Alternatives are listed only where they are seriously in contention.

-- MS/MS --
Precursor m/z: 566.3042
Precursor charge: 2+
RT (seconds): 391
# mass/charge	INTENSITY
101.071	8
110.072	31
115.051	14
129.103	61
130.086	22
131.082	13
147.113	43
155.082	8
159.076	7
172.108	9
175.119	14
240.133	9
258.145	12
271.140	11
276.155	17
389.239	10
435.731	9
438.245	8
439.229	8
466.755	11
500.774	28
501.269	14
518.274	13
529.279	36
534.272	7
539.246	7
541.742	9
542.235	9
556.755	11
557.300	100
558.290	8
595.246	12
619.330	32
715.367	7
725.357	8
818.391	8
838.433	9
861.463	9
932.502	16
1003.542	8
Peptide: QAAK(gg)TEIEK (99%)
Formula: C47H82N14O18
Calculated monoisotopic mass: 1130.5932 Da
Share of listed intensity explained: 57%
Bonds covered: 7 of 8
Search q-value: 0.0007
From protein: Proteasome subunit alpha type-3 (PAG1, O23715)
Protein positions: 170-178
Measured neutral mass: 1130.594 Da
Order not shown by the fragments: T5-E6
Identified fragments:
y1	147.11
y2	276.16
y3	389.24
y5	619.33
y6	861.46
y7	932.50
y7++	466.76
y8	1003.54
b3	271.14
y1-H2O	129.10
y1-NH3	130.09
y2-H2O	258.15
b6-H2O	725.36
b7-H2O	838.43
a1	101.07
a2	172.11
p-H2O++	557.30

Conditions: The sample was sourced from Arabidopsis thaliana. Conditions of this sample: material: seedling; treatment: dexamethasone (DEX); dose: 10 uM; time: 6 h; medium: Murashige and Skoog medium; extract: ubiquitin remnant (K-ε-GG) peptide immunoprecipitation. Protein digestion was performed with trypsin. Peptides were fragmented with HCD and the spectra were recorded on Q Exactive Plus.